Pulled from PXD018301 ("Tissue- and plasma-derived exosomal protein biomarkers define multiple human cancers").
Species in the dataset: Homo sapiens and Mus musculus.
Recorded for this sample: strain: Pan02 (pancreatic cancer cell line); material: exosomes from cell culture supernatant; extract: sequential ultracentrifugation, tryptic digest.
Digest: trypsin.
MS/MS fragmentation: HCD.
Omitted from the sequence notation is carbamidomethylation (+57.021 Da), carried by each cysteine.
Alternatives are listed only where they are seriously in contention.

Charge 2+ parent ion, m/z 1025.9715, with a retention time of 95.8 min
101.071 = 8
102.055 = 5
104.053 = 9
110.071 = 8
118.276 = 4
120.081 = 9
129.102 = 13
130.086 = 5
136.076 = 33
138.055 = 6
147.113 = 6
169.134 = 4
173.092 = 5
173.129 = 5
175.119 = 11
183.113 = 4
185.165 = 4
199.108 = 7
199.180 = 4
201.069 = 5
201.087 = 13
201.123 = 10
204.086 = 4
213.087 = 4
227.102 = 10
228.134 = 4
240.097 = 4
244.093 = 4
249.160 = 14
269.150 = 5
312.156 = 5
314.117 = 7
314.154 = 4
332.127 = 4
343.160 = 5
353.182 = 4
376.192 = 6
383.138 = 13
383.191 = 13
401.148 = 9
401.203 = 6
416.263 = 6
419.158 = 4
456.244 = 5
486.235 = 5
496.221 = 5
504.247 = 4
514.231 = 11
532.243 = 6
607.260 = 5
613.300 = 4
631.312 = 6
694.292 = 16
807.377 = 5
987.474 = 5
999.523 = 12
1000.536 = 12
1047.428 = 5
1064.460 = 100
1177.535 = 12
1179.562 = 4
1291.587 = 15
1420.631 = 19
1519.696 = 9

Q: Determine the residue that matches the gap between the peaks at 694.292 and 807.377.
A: Difference 113.085, in line with leucine or isoleucine (L/I) (residue mass 113.084).

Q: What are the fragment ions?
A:
a1	102.06
Imm-M	104.05
a2	173.09
SL-CO internal	173.13
y1	175.12
SL-H2O internal	183.11
b2	201.09
SL internal	201.12
NL internal	228.13
EN internal	244.09
b3-H2O	314.12
b3	332.13
VEN internal	343.16
y3	376.19
b4-H2O	401.15
b4	419.16
LVEN internal	456.24
a5	504.25
b5-H2O	514.23
b5	532.24
y5	607.26
b6-H2O	613.30
b6	631.31
y6	694.29
y7	807.38
b9	987.47
y9-NH3	1047.43
y9	1064.46
y10	1177.54
y11	1291.59
y12	1420.63
y13	1519.70

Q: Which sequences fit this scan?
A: EAMSLVENLPCISCASNR - almost certain, 99%